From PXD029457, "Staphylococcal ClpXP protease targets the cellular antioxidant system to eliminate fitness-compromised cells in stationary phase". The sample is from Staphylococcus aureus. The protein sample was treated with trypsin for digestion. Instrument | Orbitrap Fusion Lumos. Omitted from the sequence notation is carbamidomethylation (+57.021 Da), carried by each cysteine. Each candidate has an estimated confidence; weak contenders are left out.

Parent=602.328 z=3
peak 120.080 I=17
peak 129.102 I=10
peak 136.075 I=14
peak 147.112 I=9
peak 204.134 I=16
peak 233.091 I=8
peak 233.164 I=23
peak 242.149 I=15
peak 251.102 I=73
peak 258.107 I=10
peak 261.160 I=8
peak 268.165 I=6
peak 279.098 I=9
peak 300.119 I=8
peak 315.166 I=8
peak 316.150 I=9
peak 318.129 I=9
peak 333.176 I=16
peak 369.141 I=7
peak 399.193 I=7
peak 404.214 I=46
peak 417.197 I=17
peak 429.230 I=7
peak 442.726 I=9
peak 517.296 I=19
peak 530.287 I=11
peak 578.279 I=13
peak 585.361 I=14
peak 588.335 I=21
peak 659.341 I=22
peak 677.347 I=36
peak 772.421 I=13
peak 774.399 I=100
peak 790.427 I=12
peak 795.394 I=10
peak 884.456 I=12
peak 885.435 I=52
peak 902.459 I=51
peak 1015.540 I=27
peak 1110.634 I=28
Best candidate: LFTSEVILQGEAIAEGK
Estimated confidence: confident
Matched intensity: 77%; Bonds covered: 12 of 16; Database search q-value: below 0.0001; Protein match: Ribonuclease 3 (rnc, Q931T1); Protein positions: 204-220; Order taken from the database: L1-F2, T3-E5, G10-E11
Labelled peaks:
- 147.11: y1
- 204.13: y2
- 333.18: y3
- 404.21: y4
- 517.30: y5
- 588.34: y6
- 774.40: y8
- 902.46: y9
- 1015.54: y10
- 261.16: b2
- 578.28: b5
- 677.35: b6
- 790.43: b7
- 129.10: y1-18
- 315.17: y3-18
- 316.15: y3-17
- 884.46: y9-18
- 885.44: y9-17
- 442.73: y9-18^2
- 659.34: b6-18
- 772.42: b7-18
- 233.16: a2
- 242.15: internal-LQ
- 258.11: internal-GEA
- 300.12: internal-TSE-18
- 318.13: internal-TSE
- 417.20: internal-TSEV
- 429.23: internal-SEVI
- 120.08: imm. F